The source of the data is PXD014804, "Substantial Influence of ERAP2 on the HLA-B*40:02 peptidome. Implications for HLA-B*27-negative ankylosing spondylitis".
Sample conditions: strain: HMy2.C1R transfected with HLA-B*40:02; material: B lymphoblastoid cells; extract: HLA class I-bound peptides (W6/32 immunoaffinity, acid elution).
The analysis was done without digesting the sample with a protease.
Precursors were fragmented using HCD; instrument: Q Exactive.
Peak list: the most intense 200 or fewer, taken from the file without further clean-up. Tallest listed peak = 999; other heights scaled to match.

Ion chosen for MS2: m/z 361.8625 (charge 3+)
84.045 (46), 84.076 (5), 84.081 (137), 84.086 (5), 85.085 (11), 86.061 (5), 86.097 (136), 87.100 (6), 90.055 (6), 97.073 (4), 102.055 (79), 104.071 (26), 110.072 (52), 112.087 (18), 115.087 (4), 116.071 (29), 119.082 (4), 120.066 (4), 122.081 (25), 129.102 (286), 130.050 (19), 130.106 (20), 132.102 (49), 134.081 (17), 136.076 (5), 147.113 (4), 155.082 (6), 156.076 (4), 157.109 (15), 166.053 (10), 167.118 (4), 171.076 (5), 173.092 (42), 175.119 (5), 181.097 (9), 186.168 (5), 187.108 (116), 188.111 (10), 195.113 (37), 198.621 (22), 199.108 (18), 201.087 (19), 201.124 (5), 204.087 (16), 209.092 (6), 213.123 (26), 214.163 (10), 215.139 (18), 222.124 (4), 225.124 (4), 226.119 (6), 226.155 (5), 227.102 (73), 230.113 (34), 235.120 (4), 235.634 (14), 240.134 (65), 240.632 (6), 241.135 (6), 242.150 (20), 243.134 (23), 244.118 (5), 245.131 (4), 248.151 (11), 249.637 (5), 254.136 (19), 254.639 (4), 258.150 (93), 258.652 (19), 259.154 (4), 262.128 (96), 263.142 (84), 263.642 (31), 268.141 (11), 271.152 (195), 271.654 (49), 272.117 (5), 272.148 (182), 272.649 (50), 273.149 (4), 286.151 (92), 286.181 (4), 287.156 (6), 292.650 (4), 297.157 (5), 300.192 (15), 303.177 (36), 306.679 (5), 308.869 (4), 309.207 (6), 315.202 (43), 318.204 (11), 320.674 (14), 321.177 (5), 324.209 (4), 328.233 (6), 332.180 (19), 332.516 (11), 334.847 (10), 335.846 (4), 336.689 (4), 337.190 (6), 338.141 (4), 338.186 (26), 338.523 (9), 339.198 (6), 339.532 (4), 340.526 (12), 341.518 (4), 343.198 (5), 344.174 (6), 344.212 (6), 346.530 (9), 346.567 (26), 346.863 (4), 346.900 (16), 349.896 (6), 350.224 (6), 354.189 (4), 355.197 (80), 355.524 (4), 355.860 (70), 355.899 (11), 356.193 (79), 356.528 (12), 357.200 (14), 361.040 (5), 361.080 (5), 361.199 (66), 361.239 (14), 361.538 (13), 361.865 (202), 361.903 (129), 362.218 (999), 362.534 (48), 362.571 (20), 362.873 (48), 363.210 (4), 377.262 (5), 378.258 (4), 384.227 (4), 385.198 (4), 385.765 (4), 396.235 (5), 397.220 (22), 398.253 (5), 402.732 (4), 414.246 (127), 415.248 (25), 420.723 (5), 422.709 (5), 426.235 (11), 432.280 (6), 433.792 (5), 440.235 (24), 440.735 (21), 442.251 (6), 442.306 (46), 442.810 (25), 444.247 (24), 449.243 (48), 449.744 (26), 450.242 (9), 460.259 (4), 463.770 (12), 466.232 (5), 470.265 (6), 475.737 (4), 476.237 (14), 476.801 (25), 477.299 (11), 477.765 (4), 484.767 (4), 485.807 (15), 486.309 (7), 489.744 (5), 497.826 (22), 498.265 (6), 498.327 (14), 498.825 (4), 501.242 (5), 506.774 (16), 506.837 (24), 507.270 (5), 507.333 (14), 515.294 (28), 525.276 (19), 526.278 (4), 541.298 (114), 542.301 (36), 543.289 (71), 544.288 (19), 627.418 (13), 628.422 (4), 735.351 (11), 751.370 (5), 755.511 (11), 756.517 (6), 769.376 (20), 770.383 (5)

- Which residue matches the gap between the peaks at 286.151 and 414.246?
  A residue mass of 128.095, that of lysine (K), matches the observed gap of 128.095.

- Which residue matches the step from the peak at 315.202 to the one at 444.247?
  Subtraction gives 129.045, which matches the residue mass of glutamate (E) (129.043).

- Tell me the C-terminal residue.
  A, that is, alanine.

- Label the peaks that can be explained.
  90.055 [y1 +A]; 187.108 [y2 +P]; 315.202 [y3 +K]; 444.247 [y4 +E]; 541.298 [y5 +P]; 271.152 [y5^2+]; 286.151 [b2 +RE]; 414.246 [b3 +K]; 543.289 [b4 +E]; 272.148 [b4^2+]; 320.674 [b5^2+ +P]; 385.198 [b6^2+ +E]; 449.243 [b7^2+ +K]; 426.235 [y4-18]; 268.141 [b2-18]; 396.235 [b3-18]; 397.220 [b3-17]; 198.621 [b3-18^2+]; 525.276 [b4-18]; 263.142 [b4-18^2+]; 751.370 [b6-18]; 440.235 [b7-18^2+]; 515.294 [a4]; 355.860 [parent-18^3+]; 356.193 [parent-17^3+]; 361.865 [parent^3+]; 337.190 [internal KEP-18]; 355.197 [internal KEP]; 84.045 [immonium E-18]; 84.081 [immonium K-17]; 102.055 [immonium E]; 112.087 [immonium R-17]; 85.085 [immonium K-17 isotope]; 188.111 [y2 isotope]; 263.642 [b4-18^2+ isotope]; 271.654 [y5^2+ isotope]; 272.649 [b4^2+ isotope]; 273.149 [b4^2+ 2nd isotope]; 287.156 [b2 isotope]; 321.177 [b5^2+ isotope]; 356.528 [parent-17^3+ isotope]; 415.248 [b3 isotope]; 440.735 [b7-18^2+ isotope]; 449.744 [b7^2+ isotope]; 450.242 [b7^2+ 2nd isotope]; 526.278 [b4-18 isotope]; 542.301 [y5 isotope]; 544.288 [b4 isotope]

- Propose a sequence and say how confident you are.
  REKEPEKPA
P(correct): 90%
Other candidates: none